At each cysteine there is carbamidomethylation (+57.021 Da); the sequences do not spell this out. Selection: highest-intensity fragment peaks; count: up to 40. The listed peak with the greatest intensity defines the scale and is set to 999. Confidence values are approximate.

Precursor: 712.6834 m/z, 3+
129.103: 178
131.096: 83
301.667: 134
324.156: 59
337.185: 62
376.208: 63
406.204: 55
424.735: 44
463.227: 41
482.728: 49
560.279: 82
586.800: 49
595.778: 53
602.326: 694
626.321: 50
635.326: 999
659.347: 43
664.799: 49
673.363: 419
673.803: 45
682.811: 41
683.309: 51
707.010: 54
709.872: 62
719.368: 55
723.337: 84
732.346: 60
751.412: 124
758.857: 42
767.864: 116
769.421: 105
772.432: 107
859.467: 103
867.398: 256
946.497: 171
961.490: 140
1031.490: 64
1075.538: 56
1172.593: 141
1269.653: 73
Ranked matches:
1. KTSKSS(+79.97)PAPPESSVAPVSSGR: 55%
2. KTS(+79.97)KSSPAPPESSVAPVSSGR: 15%
3. KTSKS(+79.97)SPAPPESSVAPVSSGR: 15%
4. KT(+79.97)SKSSPAPPESSVAPVSSGR: 15%
Protein: E3 ubiquitin ligase PARAQUAT TOLERANCE 3 (PQT3, F4JP52)
Species: Arabidopsis thaliana
Observed mass: 2135.028 Da
Peak assignments for the leading candidate: 301.667 = y6++, 324.156 = int(PPE), 337.185 = y7++, 406.204 = y4, 482.728 = b9++, 586.800 = y12++, 595.778 = b11++, 602.326 = y6, 626.321 = y13-H2O++, 635.326 = y13++, 673.363 = y7, 673.803 = b13-H2O++, 682.811 = b13++, 683.309 = b13++ M+1, 707.010 = parent-NH3+++, 719.368 = y15++, 723.337 = b14-H2O++, 732.346 = b14++, 758.857 = b15-H2O++, 767.864 = b15++, 769.421 = b8-H3PO4, 772.432 = y8, 859.467 = y9, 867.398 = b8, 946.497 = y10, 1075.538 = y11, 1172.593 = y12, 1269.653 = y13

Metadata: Biological source: Arabidopsis thaliana. Sample details: material: aerial parts; treatment: wind 4 m/s for 5 min; genotype: MKK1-TurboID transgenic. Mass spectrometer: Orbitrap Fusion Lumos.